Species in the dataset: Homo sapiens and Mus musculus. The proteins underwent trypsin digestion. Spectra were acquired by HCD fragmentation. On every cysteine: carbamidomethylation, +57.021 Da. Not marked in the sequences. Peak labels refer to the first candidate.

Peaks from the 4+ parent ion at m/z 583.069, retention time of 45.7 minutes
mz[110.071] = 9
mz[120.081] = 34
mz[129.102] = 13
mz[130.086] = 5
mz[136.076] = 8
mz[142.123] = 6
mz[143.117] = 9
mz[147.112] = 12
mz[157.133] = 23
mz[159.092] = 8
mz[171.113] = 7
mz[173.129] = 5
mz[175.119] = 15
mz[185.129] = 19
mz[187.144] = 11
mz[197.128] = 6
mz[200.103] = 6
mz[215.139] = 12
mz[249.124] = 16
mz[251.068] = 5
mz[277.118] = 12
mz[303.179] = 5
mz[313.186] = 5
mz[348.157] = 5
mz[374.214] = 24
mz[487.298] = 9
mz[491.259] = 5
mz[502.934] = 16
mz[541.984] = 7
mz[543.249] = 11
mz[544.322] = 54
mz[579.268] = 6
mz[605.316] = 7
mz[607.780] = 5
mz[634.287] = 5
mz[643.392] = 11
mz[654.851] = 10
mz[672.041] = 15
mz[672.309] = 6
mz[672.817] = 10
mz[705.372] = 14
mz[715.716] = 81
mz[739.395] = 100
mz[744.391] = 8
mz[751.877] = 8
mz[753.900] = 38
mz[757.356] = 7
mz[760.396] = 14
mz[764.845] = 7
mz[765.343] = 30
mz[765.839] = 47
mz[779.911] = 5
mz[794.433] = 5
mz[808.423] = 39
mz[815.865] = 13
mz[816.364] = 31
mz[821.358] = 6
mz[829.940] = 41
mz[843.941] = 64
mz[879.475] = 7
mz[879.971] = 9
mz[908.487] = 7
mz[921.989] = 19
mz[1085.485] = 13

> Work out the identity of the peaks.
175.119 [y1 +R], 303.179 [y2 +Q], 374.214 [y3 +A], 487.298 [y4 +L], 544.322 [y5 +G], 643.392 [y6 +V], 541.984 [y16+++], 672.041 [y20+++], 715.716 [y21+++ +M], 739.395 [y22+++ +A], 185.129 [b2 +IA], 744.391 [b14++], 779.911 [b15++ +A], 808.423 [b16++ +G], 843.941 [b17++ +A], 921.989 [b19++ +VG], 157.133 [a2], 143.117 [internal VA-CO], 171.113 [internal VA], 200.103 [internal AQ], 313.186 [internal LAQ], 120.081 [imm. F]

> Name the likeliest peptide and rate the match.
IAMGAFDRTRPTVAAGAVGLAQR
Reliability: high, 99%

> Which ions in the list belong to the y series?
y1, y2, y3, y4, y5, y6, y16, y20, y21 and y22.

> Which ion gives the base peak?
m/z 739.395 is y22+++: the last 22 residues (AMGAFDRTRPTVAAGAVGLAQR), charge 3+.

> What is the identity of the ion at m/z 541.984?
The peak at m/z 541.984 is y16+++: the last 16 residues (RTRPTVAAGAVGLAQR), charge 3+.

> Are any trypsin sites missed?
1 (after R8).